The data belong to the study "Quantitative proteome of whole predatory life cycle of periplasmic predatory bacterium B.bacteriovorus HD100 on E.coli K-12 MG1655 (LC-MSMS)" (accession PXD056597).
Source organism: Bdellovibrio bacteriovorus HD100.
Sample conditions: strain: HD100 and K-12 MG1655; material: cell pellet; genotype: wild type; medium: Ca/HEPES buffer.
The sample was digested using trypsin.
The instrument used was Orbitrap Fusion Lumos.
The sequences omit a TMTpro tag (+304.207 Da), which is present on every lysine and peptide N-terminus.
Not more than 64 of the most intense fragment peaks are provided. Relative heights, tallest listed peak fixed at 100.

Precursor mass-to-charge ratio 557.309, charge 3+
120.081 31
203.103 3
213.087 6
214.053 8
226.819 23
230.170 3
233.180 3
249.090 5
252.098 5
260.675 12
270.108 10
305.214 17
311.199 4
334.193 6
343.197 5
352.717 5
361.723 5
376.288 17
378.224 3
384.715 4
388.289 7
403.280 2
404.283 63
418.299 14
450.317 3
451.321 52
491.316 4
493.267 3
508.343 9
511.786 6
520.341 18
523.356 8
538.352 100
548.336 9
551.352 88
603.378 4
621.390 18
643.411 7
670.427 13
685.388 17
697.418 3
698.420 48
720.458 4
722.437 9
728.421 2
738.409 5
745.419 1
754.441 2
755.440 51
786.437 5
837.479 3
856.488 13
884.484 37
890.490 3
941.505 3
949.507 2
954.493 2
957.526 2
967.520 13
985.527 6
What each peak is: y1+ +K at 451.321, y2+ +S at 538.352, y3+ +M[Oxidation] at 685.388, y3++ at 343.197, y4+ +T at 786.437, b1+ +V at 404.283, b2+ +F at 551.352, b3+ +F at 698.420, b4+ +G at 755.440, b5+ +E at 884.484, b6+ +T at 985.527, y2-H2O+ at 520.341, y2-H2O++ at 260.675, y3-CH4SO+ at 621.390, y3-CH4SO++ at 311.199, y3-H2O++ at 334.193, y4-CH4SO+ at 722.437, y4-H2O++ at 384.715, y6-H2O+ at 954.493, b6-H2O+ at 967.520, a1+ at 376.288, a2+ at 523.356, a3+ at 670.427, a5+ at 856.488, int(TM[Oxidation]) at 249.090, immonium F at 120.081, cleaved tag at 305.214
Proposed sequence: VFFGETM[Oxidation]SK [firm]
Modifications: oxidation on M7; Molecular formula: C64[13C]14H122N12[15N]4O21S; Calculated mass: 1668.9042 Da; Cleavages seen: 8 of 8; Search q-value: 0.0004; Protein match: ABC transporter, substrate binding protein (appA, Q6ML31); Residues: 437-445; Taxon: Bdellovibrio bacteriovorus; Neutral mass: 1668.905 Da; Order not shown by the fragments: none